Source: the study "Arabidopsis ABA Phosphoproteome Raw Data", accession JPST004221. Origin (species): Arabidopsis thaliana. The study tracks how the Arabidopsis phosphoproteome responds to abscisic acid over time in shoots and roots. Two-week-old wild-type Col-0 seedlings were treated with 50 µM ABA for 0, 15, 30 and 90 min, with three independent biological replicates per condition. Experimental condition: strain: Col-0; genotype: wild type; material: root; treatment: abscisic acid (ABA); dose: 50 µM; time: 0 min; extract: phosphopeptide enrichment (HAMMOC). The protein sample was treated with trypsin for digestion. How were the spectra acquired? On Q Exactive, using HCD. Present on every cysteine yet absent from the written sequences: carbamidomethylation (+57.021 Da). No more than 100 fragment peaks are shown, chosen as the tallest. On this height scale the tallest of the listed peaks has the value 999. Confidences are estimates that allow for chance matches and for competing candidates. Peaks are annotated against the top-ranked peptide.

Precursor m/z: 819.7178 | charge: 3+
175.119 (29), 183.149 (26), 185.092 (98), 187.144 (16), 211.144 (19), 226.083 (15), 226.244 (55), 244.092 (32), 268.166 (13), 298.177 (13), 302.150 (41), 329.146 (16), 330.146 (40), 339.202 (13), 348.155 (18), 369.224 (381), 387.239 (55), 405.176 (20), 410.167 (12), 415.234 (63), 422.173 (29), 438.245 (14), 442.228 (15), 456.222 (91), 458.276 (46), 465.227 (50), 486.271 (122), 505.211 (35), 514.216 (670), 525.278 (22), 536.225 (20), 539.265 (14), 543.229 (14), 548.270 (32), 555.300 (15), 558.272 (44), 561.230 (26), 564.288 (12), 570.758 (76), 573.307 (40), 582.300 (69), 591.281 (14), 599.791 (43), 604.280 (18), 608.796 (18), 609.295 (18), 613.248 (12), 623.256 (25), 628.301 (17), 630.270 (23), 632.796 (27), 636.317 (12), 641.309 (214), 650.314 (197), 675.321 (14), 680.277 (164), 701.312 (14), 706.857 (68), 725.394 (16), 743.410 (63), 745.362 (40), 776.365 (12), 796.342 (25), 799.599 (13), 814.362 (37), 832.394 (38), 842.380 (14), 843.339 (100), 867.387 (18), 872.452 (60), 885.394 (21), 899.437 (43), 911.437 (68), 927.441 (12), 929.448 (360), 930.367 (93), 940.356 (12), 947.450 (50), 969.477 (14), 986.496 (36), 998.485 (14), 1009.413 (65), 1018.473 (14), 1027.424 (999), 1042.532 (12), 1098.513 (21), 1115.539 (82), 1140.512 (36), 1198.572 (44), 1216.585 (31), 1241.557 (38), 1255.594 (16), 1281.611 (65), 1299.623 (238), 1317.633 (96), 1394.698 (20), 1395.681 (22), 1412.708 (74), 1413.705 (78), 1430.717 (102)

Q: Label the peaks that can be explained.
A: y1 175.119, y3 369.224, y4 536.225, y5 623.256, y6 680.277, y7 843.339, y7 2+ 422.173, y8 930.367, y9 1027.424, y9 2+ 514.216, y10 1140.512, y10 2+ 570.758, y11 1241.557, b3 302.150, b4 415.234, b5 486.271, b6 573.307, b8 743.410, b9 872.452, b10 986.496, b11 1115.539, b12 1216.585, b13 1317.633, b14 1430.717, y4-H3PO4 438.245, y5-H3PO4 525.278, y6-H3PO4 582.300, y7-H3PO4 745.362, y8-H3PO4 832.394, y9-H3PO4 929.448, y9-H2O 1009.413, y9-H3PO4 2+ 465.227, y9-H2O 2+ 505.211, y10-H3PO4 1042.532, b8-H2O 725.394, b10-NH3 969.477, b11-NH3 1098.513, b12-H2O 1198.572, b13-H2O 1299.623, b14-H2O 1412.708, a4 387.239, a5 458.276, PL-CO internal 183.149, PS internal 185.092, PL internal 211.144, EN-H2O internal 226.083, EN internal 244.092, GPL internal 268.166, LPS internal 298.177, PSY-H2O internal 330.146, GPLA internal 339.202, PSY internal 348.155, PSYG internal 405.176, b14-H2O isotope 1413.705

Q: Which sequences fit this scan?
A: FGPLASGLENETTLPSYGSS(ph)PPR (confident)
Likely also present: AEQLITDVLQEAEAGNTAGSGGGGGR (3+, m/z 820.07): b3 329.146, b4 442.228, y8 604.280, y9 675.321, y10 776.365, y13 1018.473